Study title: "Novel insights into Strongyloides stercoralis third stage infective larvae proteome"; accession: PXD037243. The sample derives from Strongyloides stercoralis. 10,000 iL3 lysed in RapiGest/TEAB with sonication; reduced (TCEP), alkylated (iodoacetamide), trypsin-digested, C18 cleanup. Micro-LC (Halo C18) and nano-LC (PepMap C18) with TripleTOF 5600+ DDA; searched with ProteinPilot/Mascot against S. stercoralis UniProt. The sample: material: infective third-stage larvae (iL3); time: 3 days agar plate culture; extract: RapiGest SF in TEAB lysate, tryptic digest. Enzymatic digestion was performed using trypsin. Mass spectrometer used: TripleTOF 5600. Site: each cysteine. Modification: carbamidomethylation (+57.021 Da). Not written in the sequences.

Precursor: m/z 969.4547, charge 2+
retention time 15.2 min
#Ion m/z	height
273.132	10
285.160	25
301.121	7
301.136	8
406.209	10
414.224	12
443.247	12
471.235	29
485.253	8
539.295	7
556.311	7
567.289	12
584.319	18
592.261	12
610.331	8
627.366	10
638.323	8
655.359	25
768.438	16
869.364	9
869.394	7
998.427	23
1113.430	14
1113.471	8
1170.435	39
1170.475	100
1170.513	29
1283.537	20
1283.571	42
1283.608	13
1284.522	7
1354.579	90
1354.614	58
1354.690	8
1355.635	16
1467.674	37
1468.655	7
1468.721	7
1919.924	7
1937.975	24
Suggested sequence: GINWIAIGDENYGEGSSR (prob. 0.99)
PTMs: none | Matched intensity: 58% | Bond coverage: 10 of 17 | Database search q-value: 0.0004 | Order not fixed by the main ion series: G1-N3, N11-Y12, G13-E14, G15-R18
Fragment annotation: b(3) = 285.160, y(4) = 406.209, b(4) = 471.235, internal-NWIA = 485.253, b(5)-NH3 = 567.289, b(5) = 584.319, y(6) = 592.261, a(6) = 627.366, b(6)-NH3 = 638.323, b(6) = 655.359, b(7) = 768.438, y(8) = 869.364, y(9) = 998.427, y(10) = 1113.430, y(11) = 1170.475, y(12) = 1283.537, y(13) = 1354.579, y(14) = 1467.674